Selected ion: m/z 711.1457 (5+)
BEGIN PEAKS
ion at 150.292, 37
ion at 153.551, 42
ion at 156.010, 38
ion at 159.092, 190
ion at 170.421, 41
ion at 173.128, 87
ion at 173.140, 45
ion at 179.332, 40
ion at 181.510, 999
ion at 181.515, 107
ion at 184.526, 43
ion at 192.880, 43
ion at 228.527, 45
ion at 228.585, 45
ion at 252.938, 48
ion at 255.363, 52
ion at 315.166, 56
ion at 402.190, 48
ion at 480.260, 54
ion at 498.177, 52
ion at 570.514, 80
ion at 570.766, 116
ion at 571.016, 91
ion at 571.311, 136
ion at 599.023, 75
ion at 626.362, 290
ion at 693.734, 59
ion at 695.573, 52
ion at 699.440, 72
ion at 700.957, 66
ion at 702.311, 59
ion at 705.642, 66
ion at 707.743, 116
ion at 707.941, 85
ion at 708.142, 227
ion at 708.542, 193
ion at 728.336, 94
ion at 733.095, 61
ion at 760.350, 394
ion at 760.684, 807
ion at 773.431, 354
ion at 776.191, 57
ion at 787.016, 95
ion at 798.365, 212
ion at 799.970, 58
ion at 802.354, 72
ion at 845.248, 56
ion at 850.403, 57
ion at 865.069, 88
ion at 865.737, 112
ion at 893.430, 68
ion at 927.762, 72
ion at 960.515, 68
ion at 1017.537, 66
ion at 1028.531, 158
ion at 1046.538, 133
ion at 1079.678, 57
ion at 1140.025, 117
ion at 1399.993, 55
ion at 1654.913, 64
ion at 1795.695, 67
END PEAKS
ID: RGDALLFWSINPDGNTEDTHASHTGC(+57.02)PVLSGVK
Certainty: very likely
Chemical formula: C153H235N45O51S
Monoisotopic mass: 3550.6899 Da
Error: +0.6 ppm
Matched intensity: 48%
Backbone bonds with an ion: 8 of 32
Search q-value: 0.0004
Source protein: procollagen-proline 4-dioxygenase (CHLRE_02g081600v5, A0A2K3E0K8)
Location: 230-262
Species: Chlamydomonas reinhardtii
Residues whose order the peaks leave open: R1-L6, P12-H23, T24-C26, P27-K33
Ions assigned: imm(W) at 159.092, int(SIN) at 315.166, b8^2 at 480.260, b10-H2O^2 at 571.311, b6 at 626.362, y7 at 699.440, p-NH3^5 at 707.743, p-NH3^5 iso1 at 707.941, p-NH3^5 iso2 at 708.142, y22^3 at 760.350, y22^3 iso1 at 760.684, b7 at 773.431, y23^3 at 798.365, y25^3 at 865.069, y10 at 1017.537, b9-H2O at 1028.531, b9 at 1046.538, y22^2 at 1140.025

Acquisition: Material from Chlamydomonas reinhardtii was analysed. Sample conditions: strain: CC-4422 (dhc1b-3, mt+); genotype: dhc1b-3 temperature-sensitive dynein-2 heavy chain mutant; material: cilia; treatment: 34 °C for 10 hours, in situ DSSO cross-linking; medium: Tris-acetate-phosphate (TAP); extract: DSSO cross-linked peptides, size exclusion chromatography fraction; fraction: SEC A4. The digest was prepared with trypsin. Run on Orbitrap Eclipse.